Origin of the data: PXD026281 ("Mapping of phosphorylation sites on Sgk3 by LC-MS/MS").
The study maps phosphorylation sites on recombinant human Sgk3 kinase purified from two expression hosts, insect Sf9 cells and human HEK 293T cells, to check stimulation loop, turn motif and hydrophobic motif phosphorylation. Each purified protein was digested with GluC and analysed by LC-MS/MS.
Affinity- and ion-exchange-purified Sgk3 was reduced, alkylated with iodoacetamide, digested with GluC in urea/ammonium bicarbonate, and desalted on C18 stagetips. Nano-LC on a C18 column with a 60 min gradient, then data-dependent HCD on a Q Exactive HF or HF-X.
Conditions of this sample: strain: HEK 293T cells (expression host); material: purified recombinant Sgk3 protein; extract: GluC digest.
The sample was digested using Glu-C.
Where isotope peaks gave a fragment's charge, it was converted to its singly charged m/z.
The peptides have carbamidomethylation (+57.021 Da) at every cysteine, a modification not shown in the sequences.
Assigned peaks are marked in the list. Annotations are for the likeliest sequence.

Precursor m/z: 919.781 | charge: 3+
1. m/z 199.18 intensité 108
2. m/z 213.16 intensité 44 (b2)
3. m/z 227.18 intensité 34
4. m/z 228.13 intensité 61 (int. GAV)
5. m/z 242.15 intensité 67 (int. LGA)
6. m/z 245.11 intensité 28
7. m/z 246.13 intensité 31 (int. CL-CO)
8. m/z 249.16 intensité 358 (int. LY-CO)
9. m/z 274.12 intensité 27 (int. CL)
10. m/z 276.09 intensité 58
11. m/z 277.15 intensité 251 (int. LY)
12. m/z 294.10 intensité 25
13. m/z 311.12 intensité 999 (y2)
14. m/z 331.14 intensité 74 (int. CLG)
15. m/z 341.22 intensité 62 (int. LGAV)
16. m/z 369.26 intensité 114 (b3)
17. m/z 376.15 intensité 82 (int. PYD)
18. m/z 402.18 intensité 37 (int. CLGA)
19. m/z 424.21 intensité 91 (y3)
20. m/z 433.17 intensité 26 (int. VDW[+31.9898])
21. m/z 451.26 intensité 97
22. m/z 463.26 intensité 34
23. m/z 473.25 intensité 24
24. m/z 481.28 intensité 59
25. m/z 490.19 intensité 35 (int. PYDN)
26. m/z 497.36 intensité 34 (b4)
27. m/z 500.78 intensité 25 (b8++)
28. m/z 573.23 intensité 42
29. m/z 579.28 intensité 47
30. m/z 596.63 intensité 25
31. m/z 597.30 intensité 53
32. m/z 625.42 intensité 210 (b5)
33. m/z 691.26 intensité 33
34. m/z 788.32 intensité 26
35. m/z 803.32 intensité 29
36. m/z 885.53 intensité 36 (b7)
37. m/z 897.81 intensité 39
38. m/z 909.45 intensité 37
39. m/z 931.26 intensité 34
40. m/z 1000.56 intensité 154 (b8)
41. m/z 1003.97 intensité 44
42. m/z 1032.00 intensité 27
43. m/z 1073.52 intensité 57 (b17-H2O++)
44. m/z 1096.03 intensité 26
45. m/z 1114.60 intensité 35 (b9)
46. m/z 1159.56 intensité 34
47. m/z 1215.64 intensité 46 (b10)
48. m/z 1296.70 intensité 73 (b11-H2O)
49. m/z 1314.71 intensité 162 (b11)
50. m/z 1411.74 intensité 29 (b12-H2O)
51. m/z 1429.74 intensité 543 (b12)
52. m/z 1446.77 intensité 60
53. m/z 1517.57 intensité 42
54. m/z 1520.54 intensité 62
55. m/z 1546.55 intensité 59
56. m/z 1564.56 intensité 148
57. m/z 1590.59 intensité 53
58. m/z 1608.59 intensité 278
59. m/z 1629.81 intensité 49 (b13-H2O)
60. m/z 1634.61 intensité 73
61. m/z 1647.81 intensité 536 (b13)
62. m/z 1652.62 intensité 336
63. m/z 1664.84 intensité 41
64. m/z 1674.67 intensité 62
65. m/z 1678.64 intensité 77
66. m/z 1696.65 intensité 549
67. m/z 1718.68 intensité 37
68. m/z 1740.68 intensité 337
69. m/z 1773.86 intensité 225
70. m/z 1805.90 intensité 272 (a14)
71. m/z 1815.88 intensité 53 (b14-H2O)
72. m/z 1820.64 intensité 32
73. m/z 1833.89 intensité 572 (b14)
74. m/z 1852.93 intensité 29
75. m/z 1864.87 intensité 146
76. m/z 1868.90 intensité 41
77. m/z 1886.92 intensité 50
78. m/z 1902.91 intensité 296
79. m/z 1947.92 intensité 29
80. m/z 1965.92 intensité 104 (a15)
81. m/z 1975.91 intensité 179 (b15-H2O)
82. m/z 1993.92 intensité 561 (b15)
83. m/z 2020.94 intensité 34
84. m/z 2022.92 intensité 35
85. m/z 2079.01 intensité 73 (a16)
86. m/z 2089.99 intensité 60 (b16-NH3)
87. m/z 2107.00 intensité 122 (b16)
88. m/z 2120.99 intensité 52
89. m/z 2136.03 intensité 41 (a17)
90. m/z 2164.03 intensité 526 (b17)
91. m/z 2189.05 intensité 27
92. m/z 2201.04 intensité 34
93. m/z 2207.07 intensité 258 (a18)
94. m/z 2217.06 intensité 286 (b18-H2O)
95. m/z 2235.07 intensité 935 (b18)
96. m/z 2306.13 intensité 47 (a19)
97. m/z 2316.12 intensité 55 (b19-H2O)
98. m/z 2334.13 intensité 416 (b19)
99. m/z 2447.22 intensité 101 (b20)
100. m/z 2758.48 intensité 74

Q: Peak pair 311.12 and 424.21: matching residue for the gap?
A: Between the peaks lies a gap of 113.09, matching leucine or isoleucine (L/I), for which the residue mass is 113.08.

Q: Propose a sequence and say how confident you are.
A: VIRKQPYDNTVDW[+31.9898]WCLGAVLYE
Estimated probability: 0.90

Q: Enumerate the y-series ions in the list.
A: y2 and y3.